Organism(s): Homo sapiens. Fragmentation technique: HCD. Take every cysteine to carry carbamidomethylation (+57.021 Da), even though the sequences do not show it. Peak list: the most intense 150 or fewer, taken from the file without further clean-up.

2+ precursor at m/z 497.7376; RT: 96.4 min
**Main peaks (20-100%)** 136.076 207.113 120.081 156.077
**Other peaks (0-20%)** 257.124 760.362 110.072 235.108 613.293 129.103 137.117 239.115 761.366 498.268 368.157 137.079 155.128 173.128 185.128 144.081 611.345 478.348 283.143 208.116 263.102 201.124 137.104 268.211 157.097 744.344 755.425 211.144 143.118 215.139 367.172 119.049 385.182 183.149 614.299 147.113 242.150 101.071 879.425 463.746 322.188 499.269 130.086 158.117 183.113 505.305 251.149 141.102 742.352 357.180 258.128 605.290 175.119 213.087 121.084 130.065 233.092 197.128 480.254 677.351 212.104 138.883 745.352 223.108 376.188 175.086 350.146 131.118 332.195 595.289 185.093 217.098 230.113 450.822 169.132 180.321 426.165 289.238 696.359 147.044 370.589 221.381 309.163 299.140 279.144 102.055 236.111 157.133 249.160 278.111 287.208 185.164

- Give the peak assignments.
  * 136.076 = Y immonium
* 207.113 = a2
* 120.081 = F immonium
* 156.077 = y1
* 257.124 = y2
* 760.362 = y6
* 110.072 = H immonium
* 235.108 = b2
* 613.293 = y5
* 239.115 = y2-H2O
* 761.366 = y6 M+1
* 368.157 = y3-NH3
* 137.079 = Y immonium M+1
* 208.116 = a2 M+1
* 263.102 = internal FD
* 367.172 = y3-H2O
* 385.182 = y3
* 614.299 = y5 M+1
* 242.150 = internal LQ
* 101.071 = Q immonium
* 742.352 = y6-H2O
* 258.128 = y2 M+1
* 121.084 = F immonium M+1
* 480.254 = y4-H2O
* 212.104 = internal QT-H2O
* 376.188 = internal FDL
* 595.289 = y5-H2O
* 217.098 = b2-H2O
* 230.113 = internal QT
* 426.165 = internal YFD
* 236.111 = b2 M+1

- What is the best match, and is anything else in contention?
  1. AYFDLQTH, 99%

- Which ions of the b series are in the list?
  b2.

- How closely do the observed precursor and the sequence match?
  The m/z should be 497.7351 in theory, so the error is +5.1 ppm.

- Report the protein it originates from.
  PHD finger protein 10 (PHF10, Q8WUB8), residues 224 to 231.

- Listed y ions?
  y1, y2, y3, y5 and y6.